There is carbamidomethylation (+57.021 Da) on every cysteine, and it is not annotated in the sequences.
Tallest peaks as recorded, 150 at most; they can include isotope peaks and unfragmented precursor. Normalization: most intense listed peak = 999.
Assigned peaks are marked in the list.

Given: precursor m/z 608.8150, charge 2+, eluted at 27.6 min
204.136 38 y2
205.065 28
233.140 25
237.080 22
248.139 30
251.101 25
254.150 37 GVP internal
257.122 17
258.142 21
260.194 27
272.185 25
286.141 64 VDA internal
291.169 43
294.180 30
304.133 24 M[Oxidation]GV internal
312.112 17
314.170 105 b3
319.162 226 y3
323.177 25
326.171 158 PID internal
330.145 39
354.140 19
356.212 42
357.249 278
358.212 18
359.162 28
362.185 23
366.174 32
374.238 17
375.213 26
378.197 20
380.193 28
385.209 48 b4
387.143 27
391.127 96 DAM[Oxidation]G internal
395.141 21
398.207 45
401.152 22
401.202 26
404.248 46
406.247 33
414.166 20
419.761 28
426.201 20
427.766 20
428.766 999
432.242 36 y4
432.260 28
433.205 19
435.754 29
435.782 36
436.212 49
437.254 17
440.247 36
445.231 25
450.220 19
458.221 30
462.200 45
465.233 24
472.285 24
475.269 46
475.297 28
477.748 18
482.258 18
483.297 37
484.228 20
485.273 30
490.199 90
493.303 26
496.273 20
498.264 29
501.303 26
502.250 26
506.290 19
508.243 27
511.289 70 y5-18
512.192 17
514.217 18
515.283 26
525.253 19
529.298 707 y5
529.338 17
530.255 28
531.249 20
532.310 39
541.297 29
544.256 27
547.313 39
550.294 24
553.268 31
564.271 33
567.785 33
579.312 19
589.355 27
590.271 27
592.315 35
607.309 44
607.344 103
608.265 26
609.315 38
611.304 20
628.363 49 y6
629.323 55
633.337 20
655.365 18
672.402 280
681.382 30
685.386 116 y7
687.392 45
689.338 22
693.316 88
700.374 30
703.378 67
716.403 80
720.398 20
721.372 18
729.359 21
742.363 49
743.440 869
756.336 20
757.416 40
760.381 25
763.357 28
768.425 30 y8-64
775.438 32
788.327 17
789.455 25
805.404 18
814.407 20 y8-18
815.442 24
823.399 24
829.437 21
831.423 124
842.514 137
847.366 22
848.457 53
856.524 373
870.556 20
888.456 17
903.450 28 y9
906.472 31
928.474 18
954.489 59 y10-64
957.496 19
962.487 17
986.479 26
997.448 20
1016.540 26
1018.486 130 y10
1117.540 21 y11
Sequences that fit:
#1 VVDAM[Oxidation]GVPIDGK, near certain, 99%
Molecular formula: C52H89N13O18S
Precursor error: -1.2 ppm
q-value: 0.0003
Neutral mass: 1215.615 Da

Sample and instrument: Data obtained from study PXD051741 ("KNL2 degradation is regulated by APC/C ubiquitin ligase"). Sampled organism(s): Arabidopsis thaliana. The study asks how the kinetochore protein KNL2 is degraded in Arabidopsis and tests the role of the APC/C ubiquitin ligase. Tagged KNL2 was affinity-purified from Arabidopsis suspension cells, and the co-purified proteins were identified by gel-based LC-MS/MS to find interaction partners, including ubiquitin-pathway proteins. Peptides were generated by digestion with trypsin. Instrument | maXis.